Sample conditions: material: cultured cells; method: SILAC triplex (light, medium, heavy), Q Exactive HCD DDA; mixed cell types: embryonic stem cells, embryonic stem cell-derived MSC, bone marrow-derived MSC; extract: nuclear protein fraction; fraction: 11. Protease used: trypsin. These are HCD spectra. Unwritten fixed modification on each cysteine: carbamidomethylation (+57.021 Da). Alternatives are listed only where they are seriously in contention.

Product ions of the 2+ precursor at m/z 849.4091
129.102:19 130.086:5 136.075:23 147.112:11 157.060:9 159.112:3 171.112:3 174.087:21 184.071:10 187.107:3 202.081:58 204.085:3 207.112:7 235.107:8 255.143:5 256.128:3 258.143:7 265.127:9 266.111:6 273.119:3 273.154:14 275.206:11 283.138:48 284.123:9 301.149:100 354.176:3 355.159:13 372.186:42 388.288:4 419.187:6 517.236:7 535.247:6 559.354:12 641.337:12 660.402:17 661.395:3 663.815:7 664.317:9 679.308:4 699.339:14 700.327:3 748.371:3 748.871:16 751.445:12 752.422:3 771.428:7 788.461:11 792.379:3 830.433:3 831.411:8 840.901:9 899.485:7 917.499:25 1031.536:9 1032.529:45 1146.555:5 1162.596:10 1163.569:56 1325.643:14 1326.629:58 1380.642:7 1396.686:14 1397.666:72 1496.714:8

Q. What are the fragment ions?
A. y1 = 147.11; y2 = 275.21; y3 = 388.29; y5 = 559.35; y6 = 660.40; y7 = 788.46; y8 = 917.50; y9 = 1032.53; y10 = 1163.57; y11 = 1326.63; y11(2+) = 663.82; y12 = 1397.67; y12(2+) = 699.34; y13(2+) = 748.87; y14(2+) = 792.38; b2 = 202.08; b3 = 301.15; b4 = 372.19; b5 = 535.25; y1-H2O = 129.10; y1-NH3 = 130.09; y7-NH3 = 771.43; y8-H2O = 899.49; y12-NH3 = 1380.64; b2-H2O = 184.07; b3-H2O = 283.14; b3-NH3 = 284.12; b4-H2O = 354.18; b4-NH3 = 355.16; b5-H2O = 517.24; a2 = 174.09; a3 = 273.15; p-NH3(2+) = 840.90; int(SV-CO) = 159.11; int(VA) = 171.11; int(SV) = 187.11; int(AY-CO) = 207.11; int(AY) = 235.11; int(SVA) = 258.14; int(TGN) = 273.12; Y immonium = 136.08; y11(2+) isotope = 664.32

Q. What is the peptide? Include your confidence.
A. NSVAYMDQ[Deamidated]QTGNLKK - very strong, 98%

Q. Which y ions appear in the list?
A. y1, y2, y3, y5, y6, y7, y8, y9, y10, y11, y12, y13 and y14.

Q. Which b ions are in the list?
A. b2, b3, b4 and b5.

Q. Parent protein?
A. Collagen alpha-1(I) chain (COL1A1, P02452), residues 1372 to 1386.

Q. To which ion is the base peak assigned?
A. What appears at m/z 301.149 is b3, namely the first 3 residues (NSV), charge 1+.